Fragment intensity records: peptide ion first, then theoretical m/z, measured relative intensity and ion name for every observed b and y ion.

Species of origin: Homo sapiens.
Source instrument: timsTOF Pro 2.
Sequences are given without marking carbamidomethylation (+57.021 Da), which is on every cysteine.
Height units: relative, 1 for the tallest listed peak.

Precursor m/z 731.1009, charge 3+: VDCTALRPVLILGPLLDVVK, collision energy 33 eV
- 375.133:0.516 <b3>
- 392.252:0.702 <y7²⁺>
- 460.277:0.783 <y4>
- 573.361:0.379 <y5>
- 676.392:0.329 <b12²⁺>
- 686.445:0.385 <y6>
- 783.497:0.900 <y7>
- 816.403:0.379 <b7>
- 840.519:0.460 <y8>
- 858.561:0.677 <y16²⁺>
- 953.603:0.677 <y9>
- 989.100:0.640 <y18²⁺>
- 1012.524:0.391 <b9>
- 1046.614:0.758 <y19²⁺>
- 1125.609:1.000 <b10>

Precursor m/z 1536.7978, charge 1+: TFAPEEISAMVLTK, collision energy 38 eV
- 991.549:0.469 <y9>
- 1077.492:1.000 <b10>
- 1120.592:0.837 <y10>
- 1217.645:0.725 <y11>
- 1288.682:0.265 <y12>

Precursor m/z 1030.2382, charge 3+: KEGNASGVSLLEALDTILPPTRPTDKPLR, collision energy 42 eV
- 385.256:0.606 <y3>
- 500.246:0.725 <b5>
- 513.351:0.425 <y4>
- 587.278:0.937 <b6>
- 639.370:1.000 <y11²⁺>
- 644.300:0.165 <b7>
- 743.368:0.771 <b8>
- 943.484:0.472 <b10>
- 1073.615:0.662 <y19²⁺>
- 1130.157:0.583 <y20²⁺>
- 1173.673:0.606 <y21²⁺>
- 1277.732:0.346 <y11>
- 1288.682:0.567 <b25²⁺>

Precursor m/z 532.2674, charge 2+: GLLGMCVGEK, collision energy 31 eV
- 333.177:0.359 <y3>
- 592.276:0.512 <y5>
- 723.316:0.339 <y6>
- 731.358:0.170 <b7>
- 780.338:1.000 <y7>
- 893.422:0.244 <y8>

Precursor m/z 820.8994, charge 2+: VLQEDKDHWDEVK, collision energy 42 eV
- 470.261:0.587 <b4>
- 490.251:0.580 <y4>
- 676.330:0.826 <y5>
- 813.389:1.000 <y6>
- 828.410:0.587 <b7>
- 928.416:0.522 <y7>
- 965.469:0.717 <b8>
- 1056.511:0.435 <y8>
- 1151.548:0.645 <b9>
- 1300.580:0.602 <y10>
- 1395.618:0.645 <b11>

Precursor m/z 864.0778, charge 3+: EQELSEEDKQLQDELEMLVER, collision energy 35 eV
- 258.108:0.453 <b2>
- 304.162:1.000 <y2>
- 387.151:0.427 <b3>
- 403.230:0.453 <y3>
- 500.235:0.379 <b4>
- 516.314:0.349 <y4>
- 567.279:0.332 <y9²⁺>
- 587.267:0.310 <b5>
- 631.308:0.487 <y10²⁺>
- 647.354:0.479 <y5>
- 665.312:0.892 <b11²⁺>
- 687.850:0.552 <y11²⁺>
- 776.397:0.500 <y6>
- 815.927:0.448 <y13²⁺>
- 851.376:0.267 <b14²⁺>
- 873.441:0.177 <y14²⁺>
- 889.481:0.259 <y7>
- 907.918:0.483 <b15²⁺>
- 937.962:0.155 <y15²⁺>
- 1018.524:0.354 <y8>
- 1045.999:0.267 <y17²⁺>
- 1088.474:0.224 <b9>
- 1094.502:0.362 <b18²⁺>
- 1133.551:0.151 <y9>
- 1167.062:0.366 <y19²⁺>
- 1261.609:0.103 <y10>
- 1329.617:0.172 <b11>

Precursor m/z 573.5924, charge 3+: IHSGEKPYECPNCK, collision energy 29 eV
- 338.182:0.640 <b3>
- 518.239:0.731 <y4>
- 534.218:0.629 <y8²⁺>
- 598.265:0.888 <y9²⁺>
- 678.270:0.751 <y5>
- 691.297:0.284 <y11²⁺>
- 734.813:1.000 <y12²⁺>
- 803.343:0.162 <y13²⁺>
- 807.312:0.609 <y6>
- 970.376:0.147 <y7>
- 1067.428:0.167 <y8>
- 1195.523:0.634 <y9>

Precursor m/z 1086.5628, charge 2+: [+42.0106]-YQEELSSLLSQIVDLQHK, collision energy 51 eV
- 463.182:0.479 <b3>
- 705.309:0.498 <b5>
- 879.373:0.622 <b7>
- 980.552:0.512 <y8>
- 992.457:0.464 <b8>
- 1067.584:1.000 <y9>
- 1105.541:0.220 <b9>
- 1180.668:0.354 <y10>
- 1192.573:0.368 <b10>
- 1293.753:0.541 <y11>

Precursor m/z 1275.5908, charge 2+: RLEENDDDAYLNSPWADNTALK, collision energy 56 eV
- 546.325:0.633 <y5>
- 661.352:1.000 <y6>
- 732.389:0.143 <y7>
- 987.401:0.503 <b8>
- 1058.438:0.524 <b9>
- 1221.502:0.272 <b10>
- 1334.586:0.449 <b11>

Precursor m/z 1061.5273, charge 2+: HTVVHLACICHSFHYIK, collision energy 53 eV
- 338.182:0.763 <b3>
- 437.251:0.469 <b4>
- 560.319:1.000 <y4>
- 574.310:0.774 <b5>
- 687.394:0.469 <b6>
- 758.431:0.650 <b7>
- 918.461:0.418 <b8>
- 1415.667:0.328 <b12>
- 1548.745:0.203 <y12>

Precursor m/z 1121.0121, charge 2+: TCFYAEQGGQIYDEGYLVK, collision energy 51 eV
- 262.086:0.260 <b2>
- 409.154:0.100 <b3>
- 522.329:0.520 <y4>
- 572.217:0.232 <b4>
- 579.350:0.368 <y5>
- 643.254:0.352 <b5>
- 708.393:0.368 <y6>
- 772.297:0.376 <b6>
- 823.420:1.000 <y7>
- 900.356:0.088 <b7>
- 957.377:0.220 <b8>
- 986.483:0.304 <y8>
- 1014.399:0.524 <b9>
- 1099.567:0.036 <y9>
- 1341.668:0.372 <y12>
- 1469.727:0.244 <y13>
- 1598.770:0.236 <y14>

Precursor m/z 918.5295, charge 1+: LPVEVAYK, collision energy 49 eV
- 310.176:0.812 <y2>
- 381.213:0.505 <y3>
- 439.255:0.591 <b4>
- 480.282:0.575 <y4>
- 538.324:0.753 <b5>
- 609.324:0.511 <y5>
- 609.361:1.000 <b6>
- 772.424:0.559 <b7>
- 805.445:0.425 <y7>

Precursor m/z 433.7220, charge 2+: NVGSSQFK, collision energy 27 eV
- 294.181:0.347 <y2>
- 509.272:0.479 <y4>
- 596.304:0.563 <y5>
- 653.325:1.000 <y6>
- 752.394:0.377 <y7>